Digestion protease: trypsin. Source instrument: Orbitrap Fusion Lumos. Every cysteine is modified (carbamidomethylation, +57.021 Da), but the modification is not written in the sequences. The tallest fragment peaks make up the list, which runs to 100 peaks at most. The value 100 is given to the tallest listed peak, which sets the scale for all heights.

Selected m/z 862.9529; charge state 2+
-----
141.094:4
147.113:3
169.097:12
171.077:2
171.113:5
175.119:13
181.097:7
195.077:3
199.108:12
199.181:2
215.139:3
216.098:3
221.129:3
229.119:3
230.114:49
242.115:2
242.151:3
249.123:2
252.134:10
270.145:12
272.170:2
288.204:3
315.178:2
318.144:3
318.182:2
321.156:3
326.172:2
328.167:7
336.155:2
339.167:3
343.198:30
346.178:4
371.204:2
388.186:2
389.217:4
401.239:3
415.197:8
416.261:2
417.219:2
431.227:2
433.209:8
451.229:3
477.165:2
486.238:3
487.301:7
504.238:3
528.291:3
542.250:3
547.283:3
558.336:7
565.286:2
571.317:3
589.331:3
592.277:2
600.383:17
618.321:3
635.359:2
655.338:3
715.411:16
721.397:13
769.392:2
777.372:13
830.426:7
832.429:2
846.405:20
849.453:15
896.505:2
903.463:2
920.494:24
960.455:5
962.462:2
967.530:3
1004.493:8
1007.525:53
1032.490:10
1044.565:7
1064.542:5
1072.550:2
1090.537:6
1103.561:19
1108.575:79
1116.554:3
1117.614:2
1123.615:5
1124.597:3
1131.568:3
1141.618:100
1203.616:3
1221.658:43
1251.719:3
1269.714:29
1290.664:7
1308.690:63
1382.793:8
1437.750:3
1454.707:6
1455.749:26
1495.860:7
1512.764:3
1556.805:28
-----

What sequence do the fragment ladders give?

Precursor record: m/z 862.9529 | charge 2+ | neutral mass 1723.891 Da.

With water plus a proton (19.018) as the starting point, the y ladder from the C-terminus reads:
y1 175.119: +156.101 = R
y2 288.204: +113.085 = L/I
y3 416.261: +128.057 = Q
y4 487.301: +71.040 = A
y5 558.336: +71.035 = A
y6 721.397: +163.061 = Y
y7 849.453: +128.056 = Q
y8 920.494: +71.041 = A
y9 1007.525: +87.031 = S
y10 1108.575: +101.050 = T
y11 1221.658: +113.083 = L/I
y12 1308.690: +87.032 = S
y13 1455.749: +147.059 = F
y14 1556.805: +101.056 = T
The gap from the last y ion to the whole peptide (MH+) is 168.09, which corresponds to possibly A + P

With a proton (1.007) as the starting point, the b ladder from the N-terminus reads:
b2 169.097: +168.090 = possibly A + P
b3 270.145: +101.048 = T

Combined: [168.090]TFSLTSAQYAAQLR. These steps give only the mass of each gap. L is written for L/I.

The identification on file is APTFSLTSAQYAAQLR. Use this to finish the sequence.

- AP: calculated 168.090, observed 168.090
The peptide's calculated mass is 1723.889 Da.

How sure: almost certain, 99%
Annotation:
175.119 y1
288.204 y2
416.261 y3
487.301 y4
558.336 y5
721.397 y6
849.453 y7
920.494 y8
1007.525 y9
1108.575 y10
1221.658 y11
1308.690 y12
1455.749 y13
1556.805 y14
169.097 b2
270.145 b3
832.429 y7-NH3
903.463 y8-NH3
1437.750 y13-H2O
252.134 b3-H2O
486.238 b5-H2O
242.151 a3
171.113 internal PT-CO
181.097 internal PT-H2O
199.108 internal PT
215.139 internal LT
221.129 internal TF-CO
249.123 internal TF
318.144 internal TFS-H2O
328.167 internal PTF-H2O
336.155 internal TFS
346.178 internal PTF
433.209 internal PTFS
Likely co-fragmented peptide: TQLIKPTLDDLIAQR, charge 2, m/z 863.00; its peaks: b2 230.114, b3 343.198, y5 600.383, y6 715.411, y9 1044.565, y10 1141.618, y11 1269.714, y12 1382.793